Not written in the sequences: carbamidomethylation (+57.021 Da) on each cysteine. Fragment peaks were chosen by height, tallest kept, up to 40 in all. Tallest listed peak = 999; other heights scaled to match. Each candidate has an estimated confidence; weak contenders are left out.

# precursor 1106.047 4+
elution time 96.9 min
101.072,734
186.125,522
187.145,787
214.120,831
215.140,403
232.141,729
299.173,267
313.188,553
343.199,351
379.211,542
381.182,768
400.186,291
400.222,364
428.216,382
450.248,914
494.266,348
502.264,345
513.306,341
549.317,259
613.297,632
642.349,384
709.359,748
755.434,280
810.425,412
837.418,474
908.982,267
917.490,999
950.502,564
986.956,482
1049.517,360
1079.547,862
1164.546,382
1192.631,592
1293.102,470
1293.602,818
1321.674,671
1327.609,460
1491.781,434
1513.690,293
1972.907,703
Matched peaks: 101.072 [imm(Q)], 232.141 [y(2)], 299.173 [QVA internal], 313.188 [NVV internal], 379.211 [y(3)], 400.186 [VDGQ internal], 428.216 [NVVD internal], 450.248 [y(4)], 549.317 [y(5)], 986.956 [y(17)²⁺], 1049.517 [y(10)], 1164.546 [y(11)], 1293.102 [y(23)²⁺], 1293.602 [y(23)²⁺+i], 1327.609 [y(12)], 1513.690 [y(13)], 1972.907 [y(17)]
Putative peptide: (+43.01)-HRWRQIRNMVIFRNVVDGQPFTNWYDNGSNQVAFGR (0.90)
Molecular formula: C196H290N64O53S
Explained intensity: 41%
Source protein: Pancreatic alpha-amylase (AMY2A, P04746)
Protein's organism: Homo sapiens
Measured neutral mass: 4420.159 Da
Order not fixed by the main ion series: H1-R13, N14-Q19, P20-N23, N27-Q31, G35-R36

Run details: The sample comes from Homo sapiens. Sample details: material: saliva; clinical group: healthy. The fragments were produced by HCD.